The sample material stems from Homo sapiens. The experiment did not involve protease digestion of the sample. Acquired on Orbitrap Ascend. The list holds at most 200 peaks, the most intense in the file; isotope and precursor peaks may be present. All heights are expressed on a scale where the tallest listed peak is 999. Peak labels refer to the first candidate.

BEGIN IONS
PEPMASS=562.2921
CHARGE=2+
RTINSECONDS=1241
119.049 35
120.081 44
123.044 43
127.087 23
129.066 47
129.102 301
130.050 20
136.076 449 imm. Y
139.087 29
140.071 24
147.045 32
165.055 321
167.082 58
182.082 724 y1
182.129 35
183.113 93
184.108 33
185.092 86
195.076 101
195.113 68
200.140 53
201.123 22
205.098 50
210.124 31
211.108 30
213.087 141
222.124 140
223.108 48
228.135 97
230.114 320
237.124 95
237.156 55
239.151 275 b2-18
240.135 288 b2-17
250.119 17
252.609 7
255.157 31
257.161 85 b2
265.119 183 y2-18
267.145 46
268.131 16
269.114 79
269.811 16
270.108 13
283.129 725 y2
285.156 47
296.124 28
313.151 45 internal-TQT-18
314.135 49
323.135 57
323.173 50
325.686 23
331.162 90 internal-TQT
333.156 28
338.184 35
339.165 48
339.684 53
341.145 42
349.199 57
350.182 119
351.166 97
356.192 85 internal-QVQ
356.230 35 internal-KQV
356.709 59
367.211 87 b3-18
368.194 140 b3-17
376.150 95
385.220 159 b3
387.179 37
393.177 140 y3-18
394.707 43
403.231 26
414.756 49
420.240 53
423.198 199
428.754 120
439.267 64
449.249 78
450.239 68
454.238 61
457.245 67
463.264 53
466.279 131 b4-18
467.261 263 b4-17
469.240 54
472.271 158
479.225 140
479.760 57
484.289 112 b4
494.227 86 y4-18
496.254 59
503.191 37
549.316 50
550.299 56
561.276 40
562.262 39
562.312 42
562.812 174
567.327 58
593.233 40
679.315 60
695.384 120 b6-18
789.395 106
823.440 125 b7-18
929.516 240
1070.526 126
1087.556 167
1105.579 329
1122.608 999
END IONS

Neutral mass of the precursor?
Neutral mass: 1122.570 Da; formula: (m/z − 1.00728) × 2.

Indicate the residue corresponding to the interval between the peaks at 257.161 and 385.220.
The gap comes to 128.059. The residue that fits is glutamine (Q), residue mass 128.059.

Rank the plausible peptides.
QKQVQTQTY (prob. 99%)

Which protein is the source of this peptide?
Cip1-interacting zinc finger protein (CIZ1, Q9ULV3), residues 424 to 432.